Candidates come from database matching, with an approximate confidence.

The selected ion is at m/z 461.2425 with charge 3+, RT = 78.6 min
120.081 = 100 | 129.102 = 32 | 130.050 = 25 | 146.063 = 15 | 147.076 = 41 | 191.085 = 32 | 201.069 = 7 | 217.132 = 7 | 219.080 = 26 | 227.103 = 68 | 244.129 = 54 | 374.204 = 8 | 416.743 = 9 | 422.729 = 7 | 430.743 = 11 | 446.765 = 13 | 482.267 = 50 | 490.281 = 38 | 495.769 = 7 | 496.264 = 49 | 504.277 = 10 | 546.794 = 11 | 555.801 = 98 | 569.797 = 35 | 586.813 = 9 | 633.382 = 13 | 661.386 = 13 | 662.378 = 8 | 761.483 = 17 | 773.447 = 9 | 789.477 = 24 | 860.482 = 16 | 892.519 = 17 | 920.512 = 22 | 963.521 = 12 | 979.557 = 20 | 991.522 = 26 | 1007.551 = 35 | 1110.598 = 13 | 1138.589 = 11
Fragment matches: y1 (147.076) | y2 (244.129) | b2 (219.080) | b6 2+ (374.204) | b7 2+ (422.729) | b8 (991.522) | b8 2+ (496.264) | b9 (1138.589) | b9 2+ (569.797) | y1-NH3 (130.050) | y2-NH3 (227.103) | b2-H2O (201.069) | a2 (191.085) | a8 (963.521) | a9 (1110.598) | F immonium (120.081)
Peptide matches: {"MSMKIRPFFPQ": "99%"}
Molecular formula: C64H100N16O14S2
Theoretical neutral mass: 1380.7046 Da
Error: +0.7 ppm
Bond coverage: 6 of 10
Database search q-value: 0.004
Source protein: Fibrinogen beta chain (FGB, P02675)
Peptide ends: one end was not made by the enzyme

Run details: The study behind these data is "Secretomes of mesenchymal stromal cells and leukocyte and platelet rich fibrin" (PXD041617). Sample origin: Homo sapiens. The study compares the secreted proteome of human bone marrow mesenchymal stromal cells with that of leukocyte- and platelet-rich fibrin, an established growth-factor therapy, in the context of wound healing and regeneration. Conditioned media from three donors per group were analysed by label-free quantitative proteomics, with an additional pooled sample per group. The sample: material: L-PRF conditioned medium; extract: conditioned medium, 3 kDa ultrafiltration. The enzyme used for digestion was trypsin. Instrument: LTQ Orbitrap Elite; fragmentation: HCD.